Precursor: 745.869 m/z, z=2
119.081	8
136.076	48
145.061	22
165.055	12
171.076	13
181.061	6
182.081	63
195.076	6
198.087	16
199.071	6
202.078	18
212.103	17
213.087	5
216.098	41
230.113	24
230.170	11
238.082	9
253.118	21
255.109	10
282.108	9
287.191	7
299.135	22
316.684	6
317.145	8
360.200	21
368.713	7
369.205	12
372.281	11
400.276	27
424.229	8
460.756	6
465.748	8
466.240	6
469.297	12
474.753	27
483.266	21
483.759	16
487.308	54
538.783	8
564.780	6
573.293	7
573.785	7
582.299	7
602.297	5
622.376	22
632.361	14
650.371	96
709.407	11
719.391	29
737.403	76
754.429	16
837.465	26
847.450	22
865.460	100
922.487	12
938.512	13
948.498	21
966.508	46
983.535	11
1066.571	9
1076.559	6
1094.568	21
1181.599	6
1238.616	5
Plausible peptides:
* [TMT6plex]-GISYSQTQSGAY [very strong, 99%]
Elemental formula: C62[13C]4H100N15[15N]O23
Monoisotopic mass: 1489.7252 Da
Share of listed intensity explained: 74%
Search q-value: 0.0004
Peptide ends: one end was not made by the enzyme
Order taken from the database: none
Fragment assignments:
* 136.076 = imm. Y
* 145.061 = internal-SG
* 182.081 = y1
* 198.087 = internal-SQ-18
* 212.103 = internal-QT-18
* 216.098 = internal-SQ
* 230.113 = internal-QT
* 230.170 = whole tag
* 253.118 = y2
* 287.191 = b1
* 299.135 = internal-SQT-18
* 317.145 = internal-SQT
* 372.281 = a2
* 400.276 = b2
* 469.297 = b3-18
* 487.308 = b3
* 622.376 = a4
* 632.361 = b4-18
* 650.371 = b4
* 709.407 = a5
* 719.391 = b5-18
* 737.403 = b5
* 837.465 = a6
* 847.450 = b6-18
* 865.460 = b6
* 938.512 = a7
* 948.498 = b7-18
* 966.508 = b7
* 1066.571 = a8
* 1076.559 = b8-18
* 1094.568 = b8
* 1181.599 = b9
* 1238.616 = b10

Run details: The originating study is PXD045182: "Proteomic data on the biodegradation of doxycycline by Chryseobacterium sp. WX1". Species sampled: Chryseobacterium sp. P567. Recorded for this sample: strain: WX1; material: cells; time: 24 h; medium: doxycycline degradation medium. Enzymatic digestion was performed using trypsin. Fragmentation was carried out by HCD, with Orbitrap Exploris 480 as the instrument.